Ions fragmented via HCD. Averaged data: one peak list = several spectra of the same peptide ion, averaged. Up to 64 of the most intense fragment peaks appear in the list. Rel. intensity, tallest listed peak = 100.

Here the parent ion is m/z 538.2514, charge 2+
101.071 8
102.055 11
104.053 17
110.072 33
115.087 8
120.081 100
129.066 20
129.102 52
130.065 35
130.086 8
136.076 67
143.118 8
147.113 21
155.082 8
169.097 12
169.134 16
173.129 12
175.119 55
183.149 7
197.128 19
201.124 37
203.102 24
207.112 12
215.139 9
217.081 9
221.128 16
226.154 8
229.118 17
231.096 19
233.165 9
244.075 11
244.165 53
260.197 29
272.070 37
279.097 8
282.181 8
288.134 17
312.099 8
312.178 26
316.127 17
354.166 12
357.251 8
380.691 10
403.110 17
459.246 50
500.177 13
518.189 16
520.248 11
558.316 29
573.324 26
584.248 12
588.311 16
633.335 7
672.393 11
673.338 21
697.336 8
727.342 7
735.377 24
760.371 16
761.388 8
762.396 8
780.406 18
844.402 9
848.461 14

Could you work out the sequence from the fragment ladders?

For the precursor at m/z 538.2514 in charge state 2+, the neutral mass is 1074.488 Da.

y ladder from the C-terminus, baseline water + proton = 19.018:
y1 175.119: +156.101 = R
y2 312.178: +137.059 = H
y3 459.246: +147.068 = F
y4 558.316: +99.070 = V
y5 673.338: +115.022 = D
y6 760.371: +87.033 = S
Between the last y ion and the whole peptide (MH+): 315.12 = a gap that fits E + W (order open)

b-ion ladder, read starting at the N-terminus, from a single proton (1.007):
b? 316.127: +315.120 = a gap that fits E + W (order open)
b? 518.189: +202.062 = a gap that fits A + M, or C + V, or D + S (order open)

Combined: (315.120 Da)SDVFHR. These steps give only the mass of each gap.

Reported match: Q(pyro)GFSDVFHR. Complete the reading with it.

Q(pyro)GF accounts for the 315.120 gap (calc. 315.122).
The peptide's calculated mass is 1074.488 Da.

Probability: 0.99
Explained peaks: [(120.081, "immonium F"), (175.119, "y1"), (459.246, "y3"), (110.072, "immonium H"), (558.316, "y4"), (312.178, "y2"), (673.338, "y5"), (288.134, "a3"), (316.127, "b3"), (760.371, "y6"), (518.189, "b5"), (500.177, "b5-18"), (380.691, "y6^2")]